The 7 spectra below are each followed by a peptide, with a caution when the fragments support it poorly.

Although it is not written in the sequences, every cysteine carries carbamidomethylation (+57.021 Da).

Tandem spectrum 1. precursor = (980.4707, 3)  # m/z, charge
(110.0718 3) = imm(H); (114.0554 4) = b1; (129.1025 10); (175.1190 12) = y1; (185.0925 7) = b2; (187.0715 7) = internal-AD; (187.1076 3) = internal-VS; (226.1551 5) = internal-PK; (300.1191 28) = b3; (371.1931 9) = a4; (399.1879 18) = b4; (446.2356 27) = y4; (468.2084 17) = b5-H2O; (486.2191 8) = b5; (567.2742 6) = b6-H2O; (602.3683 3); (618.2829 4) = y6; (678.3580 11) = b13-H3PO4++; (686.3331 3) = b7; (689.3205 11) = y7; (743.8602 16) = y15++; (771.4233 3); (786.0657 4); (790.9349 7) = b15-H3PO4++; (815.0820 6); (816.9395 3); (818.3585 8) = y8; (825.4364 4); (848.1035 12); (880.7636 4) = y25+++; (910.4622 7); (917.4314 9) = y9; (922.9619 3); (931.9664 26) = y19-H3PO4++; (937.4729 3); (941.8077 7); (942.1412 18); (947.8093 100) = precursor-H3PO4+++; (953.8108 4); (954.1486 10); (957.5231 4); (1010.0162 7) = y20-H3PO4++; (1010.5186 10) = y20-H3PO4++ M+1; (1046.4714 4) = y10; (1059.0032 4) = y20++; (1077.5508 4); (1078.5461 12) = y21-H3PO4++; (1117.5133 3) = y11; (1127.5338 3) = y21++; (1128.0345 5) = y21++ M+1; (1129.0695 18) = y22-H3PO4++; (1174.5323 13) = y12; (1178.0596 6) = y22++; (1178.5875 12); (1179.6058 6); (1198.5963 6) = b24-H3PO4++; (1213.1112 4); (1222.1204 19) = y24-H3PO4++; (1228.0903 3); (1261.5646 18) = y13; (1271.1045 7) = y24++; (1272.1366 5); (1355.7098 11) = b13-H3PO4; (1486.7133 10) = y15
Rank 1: (+42.01)-AADVSVTHRPPLS(+79.97)PKSGAEVEAGDAAER, 0.99
Explained intensity: 79%
Bonds covered: 19 of 27
Order not shown by the fragments: R9-S13, P14-K15, G23-D24, A25-E27

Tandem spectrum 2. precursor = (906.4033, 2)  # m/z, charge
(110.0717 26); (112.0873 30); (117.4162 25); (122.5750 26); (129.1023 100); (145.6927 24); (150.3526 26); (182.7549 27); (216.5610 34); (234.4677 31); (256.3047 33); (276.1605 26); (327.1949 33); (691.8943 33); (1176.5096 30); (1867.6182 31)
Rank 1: unassigned

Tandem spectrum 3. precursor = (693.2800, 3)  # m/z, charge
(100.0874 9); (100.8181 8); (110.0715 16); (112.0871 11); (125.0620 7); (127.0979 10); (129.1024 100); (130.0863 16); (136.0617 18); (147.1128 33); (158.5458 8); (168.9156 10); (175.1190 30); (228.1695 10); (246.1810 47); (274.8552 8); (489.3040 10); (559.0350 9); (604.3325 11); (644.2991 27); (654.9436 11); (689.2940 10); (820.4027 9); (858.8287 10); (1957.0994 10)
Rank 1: unknown

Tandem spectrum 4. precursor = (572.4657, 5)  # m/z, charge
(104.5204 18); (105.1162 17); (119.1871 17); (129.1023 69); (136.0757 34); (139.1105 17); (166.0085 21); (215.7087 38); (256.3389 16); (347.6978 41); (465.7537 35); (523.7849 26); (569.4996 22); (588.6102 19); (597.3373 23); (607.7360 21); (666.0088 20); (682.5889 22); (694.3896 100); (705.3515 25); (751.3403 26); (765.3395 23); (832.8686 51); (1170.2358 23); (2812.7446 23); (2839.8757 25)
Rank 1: no confident match

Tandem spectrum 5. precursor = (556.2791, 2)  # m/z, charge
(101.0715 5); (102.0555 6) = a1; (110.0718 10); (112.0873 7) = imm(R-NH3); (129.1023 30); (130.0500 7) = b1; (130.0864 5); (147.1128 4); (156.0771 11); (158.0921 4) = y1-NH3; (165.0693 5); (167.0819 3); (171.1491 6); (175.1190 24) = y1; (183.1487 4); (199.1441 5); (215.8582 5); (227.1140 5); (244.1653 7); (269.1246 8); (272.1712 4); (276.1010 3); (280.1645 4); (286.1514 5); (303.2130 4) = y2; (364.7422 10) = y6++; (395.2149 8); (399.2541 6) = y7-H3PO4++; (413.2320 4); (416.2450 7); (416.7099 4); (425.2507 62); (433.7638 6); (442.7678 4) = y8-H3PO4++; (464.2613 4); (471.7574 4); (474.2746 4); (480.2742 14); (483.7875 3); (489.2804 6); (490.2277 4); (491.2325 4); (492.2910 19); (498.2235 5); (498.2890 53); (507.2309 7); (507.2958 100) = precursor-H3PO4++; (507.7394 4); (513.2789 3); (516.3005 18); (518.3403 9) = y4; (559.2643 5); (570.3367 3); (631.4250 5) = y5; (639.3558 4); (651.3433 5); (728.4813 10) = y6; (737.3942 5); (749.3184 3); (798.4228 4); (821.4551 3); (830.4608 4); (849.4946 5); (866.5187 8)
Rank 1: (+42.01)-SSS(+79.97)PLSKKR, 0.95
Explained intensity: 32%
Bonds covered: 6 of 8
Order not shown by the fragments: S2-S3, S6-K7

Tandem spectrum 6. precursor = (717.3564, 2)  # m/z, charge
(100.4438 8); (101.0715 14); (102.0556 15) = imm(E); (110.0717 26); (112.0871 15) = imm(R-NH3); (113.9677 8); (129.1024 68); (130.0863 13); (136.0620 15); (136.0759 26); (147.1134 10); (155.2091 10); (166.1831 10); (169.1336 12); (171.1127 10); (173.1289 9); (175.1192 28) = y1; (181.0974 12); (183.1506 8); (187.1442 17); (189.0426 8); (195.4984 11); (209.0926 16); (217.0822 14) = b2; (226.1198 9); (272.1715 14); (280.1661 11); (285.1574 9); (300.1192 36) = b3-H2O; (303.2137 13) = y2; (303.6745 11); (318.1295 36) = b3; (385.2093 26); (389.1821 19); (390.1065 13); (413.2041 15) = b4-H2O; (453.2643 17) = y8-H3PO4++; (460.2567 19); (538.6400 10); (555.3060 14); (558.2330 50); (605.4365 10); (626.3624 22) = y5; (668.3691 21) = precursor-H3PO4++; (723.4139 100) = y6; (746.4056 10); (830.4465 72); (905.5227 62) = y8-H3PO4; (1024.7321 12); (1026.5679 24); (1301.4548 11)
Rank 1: SETILS(+79.97)PPPEKR, 0.99
Explained intensity: 38%
Bonds covered: 6 of 11
Order not shown by the fragments: S1-E2, I4-S6, P8-E10

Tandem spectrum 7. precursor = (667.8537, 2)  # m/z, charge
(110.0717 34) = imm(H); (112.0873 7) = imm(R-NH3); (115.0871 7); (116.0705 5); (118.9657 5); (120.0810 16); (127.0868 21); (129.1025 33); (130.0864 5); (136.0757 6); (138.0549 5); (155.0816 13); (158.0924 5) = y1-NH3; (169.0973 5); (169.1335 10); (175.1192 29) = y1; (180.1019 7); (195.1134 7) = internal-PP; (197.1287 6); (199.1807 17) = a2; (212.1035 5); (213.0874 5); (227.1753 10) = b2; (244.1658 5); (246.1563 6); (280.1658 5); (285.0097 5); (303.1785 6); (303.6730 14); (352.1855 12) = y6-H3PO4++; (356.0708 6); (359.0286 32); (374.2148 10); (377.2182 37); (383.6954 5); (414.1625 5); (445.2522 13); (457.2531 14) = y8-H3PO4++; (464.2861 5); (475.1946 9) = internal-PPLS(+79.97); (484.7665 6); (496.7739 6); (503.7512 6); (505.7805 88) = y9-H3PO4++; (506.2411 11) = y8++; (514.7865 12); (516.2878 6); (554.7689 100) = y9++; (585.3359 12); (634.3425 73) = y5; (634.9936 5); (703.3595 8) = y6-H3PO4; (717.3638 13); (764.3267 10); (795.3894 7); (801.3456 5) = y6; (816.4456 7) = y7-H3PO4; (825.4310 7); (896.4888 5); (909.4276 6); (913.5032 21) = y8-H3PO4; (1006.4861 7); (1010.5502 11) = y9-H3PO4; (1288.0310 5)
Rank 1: ILPPLS(+79.97)PPQHR, 0.99
Explained intensity: 53%
Bonds covered: 5 of 10
Order not shown by the fragments: P4-L5, P7-H10

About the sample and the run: Origin (species): Homo sapiens. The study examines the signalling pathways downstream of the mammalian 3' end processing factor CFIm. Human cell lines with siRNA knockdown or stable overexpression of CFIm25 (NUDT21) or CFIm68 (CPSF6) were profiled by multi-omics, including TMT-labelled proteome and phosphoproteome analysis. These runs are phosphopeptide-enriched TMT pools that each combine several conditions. For these measurements the instrument was Q Exactive HF.